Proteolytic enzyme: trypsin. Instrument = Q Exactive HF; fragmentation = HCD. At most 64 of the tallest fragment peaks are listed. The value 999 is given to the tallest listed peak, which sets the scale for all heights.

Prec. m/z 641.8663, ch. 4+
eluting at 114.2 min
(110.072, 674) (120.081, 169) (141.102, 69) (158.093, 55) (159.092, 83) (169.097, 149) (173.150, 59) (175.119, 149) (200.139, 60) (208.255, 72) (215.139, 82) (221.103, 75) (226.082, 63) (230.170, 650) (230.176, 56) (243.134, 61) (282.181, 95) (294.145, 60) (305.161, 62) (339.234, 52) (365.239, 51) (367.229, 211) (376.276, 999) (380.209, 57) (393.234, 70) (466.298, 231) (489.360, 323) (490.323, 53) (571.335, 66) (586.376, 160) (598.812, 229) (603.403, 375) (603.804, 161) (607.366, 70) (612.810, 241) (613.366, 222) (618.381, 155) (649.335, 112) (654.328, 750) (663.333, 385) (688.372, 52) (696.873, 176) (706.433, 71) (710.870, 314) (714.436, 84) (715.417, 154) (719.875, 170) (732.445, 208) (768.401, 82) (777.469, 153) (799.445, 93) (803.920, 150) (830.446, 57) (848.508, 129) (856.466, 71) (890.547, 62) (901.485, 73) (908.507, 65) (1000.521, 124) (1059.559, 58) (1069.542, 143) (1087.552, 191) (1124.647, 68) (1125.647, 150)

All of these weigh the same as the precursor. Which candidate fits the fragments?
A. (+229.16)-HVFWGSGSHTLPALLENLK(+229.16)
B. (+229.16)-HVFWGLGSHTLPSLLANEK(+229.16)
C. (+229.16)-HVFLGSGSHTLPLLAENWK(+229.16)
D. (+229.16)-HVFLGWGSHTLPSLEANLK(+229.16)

A, namely (+229.16)-HVFWGSGSHTLPALLENLK(+229.16).

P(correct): 0.99
Peak labels: 376.276 y1 +K(+229.16) | 489.360 y2 +L | 603.403 y3 +N | 732.445 y4 +E | 367.229 b1 +(+229.16)-H | 466.298 b2 +V | 613.366 b3 +F | 799.445 b4 +W | 856.466 b5 +G | 1000.521 b7 +SG | 1087.552 b8 +S | 612.810 b9^2 +H | 663.333 b10^2 +T | 719.875 b11^2 +L | 768.401 b12^2 +P | 803.920 b13^2 +A | 586.376 y3-NH3 | 714.436 y4-H2O | 715.417 y4-NH3 | 1069.542 b8-H2O | 603.804 b9-H2O^2 | 654.328 b10-H2O^2 | 710.870 b11-H2O^2 | 339.234 a1 | 1059.559 a8 | 141.102 internal PA-CO | 169.097 internal PA | 215.139 internal TL | 243.134 internal LE | 282.181 internal LPA | 110.072 imm. H | 120.081 imm. F | 159.092 imm. W | 230.170 cleaved tag
Probable co-eluting peptide: (+229.16)-YLTVAAIFR/2 at m/z 641.89, with 175.119 y1 | 607.366 b3 | 706.433 b4 | 777.469 b5 | 848.508 b6 | 890.547 y8